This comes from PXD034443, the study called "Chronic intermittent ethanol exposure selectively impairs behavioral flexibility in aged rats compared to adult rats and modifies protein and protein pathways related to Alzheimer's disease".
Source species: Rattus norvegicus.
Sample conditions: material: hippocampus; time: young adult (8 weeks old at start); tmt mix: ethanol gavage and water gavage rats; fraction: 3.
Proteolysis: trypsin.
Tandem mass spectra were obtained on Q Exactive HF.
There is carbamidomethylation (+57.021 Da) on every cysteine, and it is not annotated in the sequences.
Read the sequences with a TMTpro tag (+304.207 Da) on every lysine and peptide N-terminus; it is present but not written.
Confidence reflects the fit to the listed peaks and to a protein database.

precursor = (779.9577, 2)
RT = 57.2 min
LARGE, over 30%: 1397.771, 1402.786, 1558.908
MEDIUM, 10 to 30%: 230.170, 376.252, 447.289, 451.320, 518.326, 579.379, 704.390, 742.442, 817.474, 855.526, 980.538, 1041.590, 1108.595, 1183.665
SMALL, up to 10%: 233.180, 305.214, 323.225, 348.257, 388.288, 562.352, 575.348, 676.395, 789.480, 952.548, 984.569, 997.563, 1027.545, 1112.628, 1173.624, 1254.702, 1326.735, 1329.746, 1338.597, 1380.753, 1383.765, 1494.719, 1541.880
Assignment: AAAGELYQK (secure, 99%)
Modifications: only the fixed ones
Chemical formula: C58[13C]14H117N13[15N]4O20
Precursor mass error: -0.2 ppm
Cleavages seen: 8 of 8
Protein match: Apolipoprotein C-II (Apoc2, G3V8D4)
Position in protein: 50-58
Marked peaks: 1558.908 [prec] | 817.474 [b6] | 704.390 [b5] | 742.442 [y3] | 451.320 [y1] | 980.538 [b7] | 376.252 [b1] | 447.289 [b2] | 579.379 [y2] | 1108.595 [b8] | 1041.590 [y6] | 1183.665 [y8] | 855.526 [y4] | 518.326 [b3] | 1112.628 [y7] | 305.214 [cleaved tag] | 348.257 [a1] | 575.348 [b4] | 676.395 [a5] | 952.548 [a7] | 562.352 [y2-NH3] | 789.480 [a6] | 984.569 [y5]